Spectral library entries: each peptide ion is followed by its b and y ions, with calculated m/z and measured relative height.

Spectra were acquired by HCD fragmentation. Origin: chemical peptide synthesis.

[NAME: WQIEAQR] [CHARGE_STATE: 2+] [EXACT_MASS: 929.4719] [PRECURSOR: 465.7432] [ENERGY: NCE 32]
|m/z|Relative|assignment|
|-----|-----|-----|
|175.119|12|y1|
|252.132|1|y4++|
|303.178|3|y2|
|308.674|1|y5++|
|315.145|18|b2|
|374.215|23|y3|
|428.229|1|b3|
|503.257|34|y4|
|616.341|100|y5|
|744.400|30|y6|
$$$$

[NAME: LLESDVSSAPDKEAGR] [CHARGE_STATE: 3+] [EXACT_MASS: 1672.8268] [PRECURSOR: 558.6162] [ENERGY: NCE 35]
|m/z|Relative|assignment|
|-----|-----|-----|
|175.119|25|y1|
|227.175|40|b2|
|232.140|5|y2|
|303.178|14|y3|
|356.218|4|b3|
|386.701|25|y7++|
|422.220|12|y8++|
|432.220|10|y4|
|465.736|9|y9++|
|509.252|39|y10++|
|558.786|100|y11++|
|560.315|24|y5|
|616.299|14|y12++|
|659.815|35|y13++|
|675.342|9|y6|
|724.337|50|y14++|
|750.365|4|b15++|
|772.395|70|y7|
|780.879|13|y15++|
|843.432|20|y8|
|930.464|23|y9|
|1017.496|45|y10|
|1116.564|6|y11|
$$$$

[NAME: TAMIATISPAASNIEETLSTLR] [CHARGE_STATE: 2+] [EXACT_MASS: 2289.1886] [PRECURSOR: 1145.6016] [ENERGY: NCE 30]
|m/z|Relative|assignment|
|-----|-----|-----|
|173.092|18|b2|
|175.119|9|y1|
|304.133|65|b3|
|417.217|32|b4|
|476.283|14|y4|
|488.254|15|b5|
|589.301|15|b6|
|690.414|10|y6|
|702.385|7|b7|
|751.396|9|y14++|
|819.457|7|y7|
|948.500|11|y8|
|1175.627|10|y10|
|1262.659|15|y11|
|1333.696|9|y12|
|1501.786|100|y14|
|1588.818|98|y15|
|1701.902|9|y16|
|1802.949|9|y17|
$$$$

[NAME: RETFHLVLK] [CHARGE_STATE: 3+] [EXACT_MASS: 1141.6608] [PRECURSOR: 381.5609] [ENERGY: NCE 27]
|m/z|Relative|assignment|
|-----|-----|-----|
|147.113|100|y1|
|236.678|3|y4++|
|260.197|58|y2|
|286.151|2|b2|
|305.208|14|y5++|
|336.167|80|b5++|
|359.265|12|y3|
|387.199|14|b3|
|392.709|86|b6++|
|472.349|26|y4|
|534.267|37|b4|
|609.408|4|y5|
|671.326|17|b5|
|784.410|3|b6|
$$$$

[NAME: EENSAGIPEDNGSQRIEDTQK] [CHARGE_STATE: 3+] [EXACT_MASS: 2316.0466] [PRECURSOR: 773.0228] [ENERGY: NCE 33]
|m/z|Relative|assignment|
|-----|-----|-----|
|147.113|6|y1|
|259.092|7|b2|
|275.171|2|y2|
|373.135|2|b3|
|376.219|14|y3|
|460.167|2|b4|
|491.246|4|y4|
|531.205|1|b5|
|588.226|1|b6|
|620.289|2|y5|
|638.318|7|y11++|
|695.831|4|y12++|
|701.310|2|b7|
|760.353|3|y13++|
|808.879|100|y14++|
|865.421|4|y15++|
|893.932|14|y16++|
|929.451|7|y17++|
|972.966|3|y18++|
|1029.988|3|y19++|
|1275.629|1|y11|
|1390.656|2|y12|
|1616.751|4|y14|
$$$$

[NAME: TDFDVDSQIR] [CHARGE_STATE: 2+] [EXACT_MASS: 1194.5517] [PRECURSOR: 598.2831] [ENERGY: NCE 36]
|m/z|Relative|assignment|
|-----|-----|-----|
|175.119|31|y1|
|217.082|69|b2|
|288.203|7|y2|
|364.150|4|b3|
|416.262|7|y3|
|479.177|12|b4|
|503.294|97|y4|
|618.321|98|y5|
|717.389|96|y6|
|832.416|100|y7|
|979.484|65|y8|
|1094.511|11|y9|
$$$$

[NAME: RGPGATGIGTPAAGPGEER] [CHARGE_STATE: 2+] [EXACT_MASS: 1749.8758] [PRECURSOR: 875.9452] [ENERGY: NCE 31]
|m/z|Relative|assignment|
|-----|-----|-----|
|175.119|88|y1|
|214.130|8|b2|
|304.162|100|y2|
|368.204|7|b4|
|439.241|4|b5|
|540.289|6|b6|
|582.810|5|b14++|
|587.278|17|y5|
|597.310|6|b7|
|644.300|18|y6|
|710.394|15|b8|
|715.337|10|y7|
|767.416|8|b9|
|769.384|6|y17++|
|788.889|4|b18++|
|797.895|8|y18++|
|868.464|52|b10|
|883.427|36|y9|
|984.474|5|y10|
|1036.553|20|b12|
|1041.496|17|y11|
|1107.591|39|b13|
|1154.580|5|y12|
|1164.612|45|b14|
|1211.601|14|y13|
|1312.649|11|y14|
|1318.686|7|b16|
|1383.686|4|y15|
|1447.729|50|b17|
|1537.760|19|y17|
|1576.771|42|b18|
|1594.782|46|y18|
$$$$

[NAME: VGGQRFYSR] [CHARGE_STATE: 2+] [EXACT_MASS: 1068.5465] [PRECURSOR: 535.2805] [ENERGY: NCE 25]
|m/z|Relative|assignment|
|-----|-----|-----|
|157.097|15|b2|
|175.119|100|y1|
|262.151|21|y2|
|425.214|16|y3|
|457.236|15|y7++|
|498.278|28|b5|
|572.283|32|y4|
|645.347|11|b6|
|808.410|25|b7|
|895.442|71|b8|
|913.464|35|y7|
$$$$

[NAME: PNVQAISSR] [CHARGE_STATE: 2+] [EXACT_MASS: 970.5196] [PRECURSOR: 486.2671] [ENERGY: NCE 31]
|m/z|Relative|assignment|
|-----|-----|-----|
|175.119|7|y1|
|212.103|100|b2|
|231.637|1|y4++|
|262.151|4|y2|
|267.156|1|y5++|
|311.171|35|b3|
|331.185|1|y6++|
|349.183|23|y3|
|380.719|1|y7++|
|437.741|1|y8++|
|439.230|6|b4|
|462.267|26|y4|
|510.267|5|b5|
|533.304|69|y5|
|623.351|1|b6|
|661.363|75|y6|
|760.431|63|y7|
|874.474|48|y8|
$$$$

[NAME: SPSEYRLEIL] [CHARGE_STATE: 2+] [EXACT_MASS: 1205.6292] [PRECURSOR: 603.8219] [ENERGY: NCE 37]
|m/z|Relative|assignment|
|-----|-----|-----|
|132.102|13|y1|
|185.092|36|b2|
|245.186|8|y2|
|272.124|5|b3|
|360.669|2|b6++|
|401.167|2|b4|
|481.733|5|b8++|
|560.306|3|y9++|
|564.230|1|b5|
|643.414|7|y5|
|720.331|7|b6|
|806.477|42|y6|
|833.415|4|b7|
|935.520|29|y7|
|962.458|43|b8|
|1022.552|100|y8|
|1075.542|3|b9|
|1119.604|7|y9|
$$$$

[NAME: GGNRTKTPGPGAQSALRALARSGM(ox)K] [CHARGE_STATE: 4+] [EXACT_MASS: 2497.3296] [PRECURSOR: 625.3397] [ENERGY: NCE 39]
|m/z|Relative|assignment|
|-----|-----|-----|
|115.050|10|b2|
|147.113|67|y1|
|333.174|10|y6++|
|358.196|72|b7++|
|385.194|31|b4|
|406.722|7|b8++|
|435.233|10|b9++|
|486.242|21|b5|
|543.967|32|y16+++|
|595.325|15|y18+++|
|614.337|100|b6|
|638.861|10|y12++|
|665.340|8|y6|
|702.891|25|y13++|
|715.385|51|b7|
|738.409|10|y14++|
|766.920|58|y15++|
|815.446|34|y16++|
|825.445|9|b17++|
|843.957|41|y17++|
|869.459|26|b9|
|892.483|24|y18++|
$$$$

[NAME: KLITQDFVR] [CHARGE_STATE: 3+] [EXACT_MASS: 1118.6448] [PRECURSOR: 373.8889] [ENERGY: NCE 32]
|m/z|Relative|assignment|
|-----|-----|-----|
|175.119|97|y1|
|211.132|2|y3++|
|242.186|24|b2|
|274.187|87|y2|
|355.270|39|b3|
|421.256|100|y3|
|456.318|15|b4|
|496.282|1|y8++|
|536.283|79|y4|
|584.377|2|b5|
|664.341|6|y5|
|699.404|4|b6|
|765.389|2|y6|
$$$$